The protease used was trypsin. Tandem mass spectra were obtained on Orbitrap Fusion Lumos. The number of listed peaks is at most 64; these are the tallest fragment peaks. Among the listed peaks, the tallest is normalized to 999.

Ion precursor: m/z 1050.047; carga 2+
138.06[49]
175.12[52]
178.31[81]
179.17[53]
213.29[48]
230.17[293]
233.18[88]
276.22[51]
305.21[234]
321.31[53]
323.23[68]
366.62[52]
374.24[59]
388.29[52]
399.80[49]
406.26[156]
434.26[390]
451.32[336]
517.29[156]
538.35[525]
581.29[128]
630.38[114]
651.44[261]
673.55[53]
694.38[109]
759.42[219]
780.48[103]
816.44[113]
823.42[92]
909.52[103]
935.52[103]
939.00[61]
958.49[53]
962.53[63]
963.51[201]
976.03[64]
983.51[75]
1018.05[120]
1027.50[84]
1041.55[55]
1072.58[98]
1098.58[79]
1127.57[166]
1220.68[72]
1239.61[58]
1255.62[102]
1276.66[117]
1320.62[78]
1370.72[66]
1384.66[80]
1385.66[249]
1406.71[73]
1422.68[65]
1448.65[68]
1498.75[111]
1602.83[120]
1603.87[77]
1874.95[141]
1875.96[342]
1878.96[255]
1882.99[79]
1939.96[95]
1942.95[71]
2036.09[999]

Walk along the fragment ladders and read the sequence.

The precursor ion (m/z 1050.047, charge 2+) has a neutral mass of 2098.079 Da.

The y-ion series, read from the C-terminus, with a start of 19.018 (water plus a proton):
y1 451.32: +432.30 = K(+304.21)
y2 538.35: +87.03 = S
y3 651.44: +113.09 = L/I
y4 780.48: +129.04 = E
y5 909.52: +129.04 = E
y6 1072.58: +163.06 = Y
Delta mass, final y ion to intact peptide (MH+): 1026.51 = an unread stretch

In the b series, reading runs from the N-terminus and begins at a proton (1.007):
b1 434.26: +433.25 = E with the terminal +304.21
b2 581.29: +147.03 = M(+15.99)
b3 694.38: +113.09 = L/I
b4 823.42: +129.04 = E
b6 1027.50: +204.08 = a gap that may be F + G (this step gives no order)
b 1448.65: +421.15 = an unread stretch
The whole peptide (MH+ - H2O) lies 632.43 above the last b ion, matching an unread stretch

The steps fix (+304.21)-EM(+15.99)LE(204.08 Da)YEELSK(+304.21), where a mass stands for residues that they leave open. Read L as L or I.

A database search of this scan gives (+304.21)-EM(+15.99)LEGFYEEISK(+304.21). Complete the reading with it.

Gap 204.08 -> GF (204.090)
Whole peptide: calculated 2098.079 Da, measured 2098.079.

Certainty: 99%
Annotation:
* 451.32 = y1
* 538.35 = y2
* 651.44 = y3
* 780.48 = y4
* 909.52 = y5
* 1072.58 = y6
* 434.26 = b1
* 581.29 = b2
* 694.38 = b3
* 823.42 = b4
* 1027.50 = b6
* 1448.65 = b9
* 517.29 = b2-CH4SO
* 630.38 = b3-CH4SO
* 759.42 = b4-CH4SO
* 816.44 = b5-CH4SO
* 963.51 = b6-CH4SO
* 1255.62 = b8-CH4SO
* 1384.66 = b9-CH4SO
* 406.26 = a1
* 1018.05 = precursor-CH4SO^2+
* 305.21 = cleaved tag